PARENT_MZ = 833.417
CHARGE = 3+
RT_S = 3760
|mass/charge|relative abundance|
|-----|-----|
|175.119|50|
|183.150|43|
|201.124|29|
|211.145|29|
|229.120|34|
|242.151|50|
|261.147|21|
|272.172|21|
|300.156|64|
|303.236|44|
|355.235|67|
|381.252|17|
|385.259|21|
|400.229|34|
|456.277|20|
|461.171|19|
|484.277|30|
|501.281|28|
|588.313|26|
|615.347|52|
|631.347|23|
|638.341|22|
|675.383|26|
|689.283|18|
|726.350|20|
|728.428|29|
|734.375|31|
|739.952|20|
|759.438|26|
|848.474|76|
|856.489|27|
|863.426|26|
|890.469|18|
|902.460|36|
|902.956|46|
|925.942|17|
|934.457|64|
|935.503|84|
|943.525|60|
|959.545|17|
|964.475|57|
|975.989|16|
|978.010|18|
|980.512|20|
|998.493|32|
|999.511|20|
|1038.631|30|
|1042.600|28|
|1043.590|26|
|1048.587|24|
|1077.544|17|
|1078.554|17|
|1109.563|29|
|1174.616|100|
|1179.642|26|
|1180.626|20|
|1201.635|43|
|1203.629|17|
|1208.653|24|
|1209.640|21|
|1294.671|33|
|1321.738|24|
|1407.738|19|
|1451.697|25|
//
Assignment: K[+56.0262]GLEFPM[+15.9949]TDLDMLSPIHTPQR - 85%
PTMs: propionylation on K1 and oxidation on M7 | Explained intensity: 40% | Backbone bonds with an ion: 14 of 20 | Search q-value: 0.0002 | Precursor neutral mass: 2497.229 Da | Stretches of unproven order: K1-G2, P6-D9, P15-I16, P19-Q20
Explained peaks: {"y1": 175.12, "y3": 400.23, "y4": 501.28, "y5": 638.34, "y7": 848.47, "y8": 935.50, "y9": 1048.59, "y10": 1179.64, "y11": 1294.67, "y12": 1407.74, "y16++": 934.46, "b2": 242.15, "b3": 355.24, "b4": 484.28, "b5": 631.35, "y16-CH4SO++": 902.46, "y16-NH3++": 925.94, "int GLE": 300.16, "int PM[+15.9949]TD": 461.17, "int PM[+15.9949]TDLD": 689.28, "y16-CH4SO++ iso1": 902.96}

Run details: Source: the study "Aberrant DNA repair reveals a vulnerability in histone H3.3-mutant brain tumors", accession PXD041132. The origin of the sample is Homo sapiens. Sample conditions: strain: U2OS; material: cells (histone gel bands from total extract). The protein sample was treated with trypsin for digestion. The instrument was Q Exactive HF, and the fragmentation method was HCD.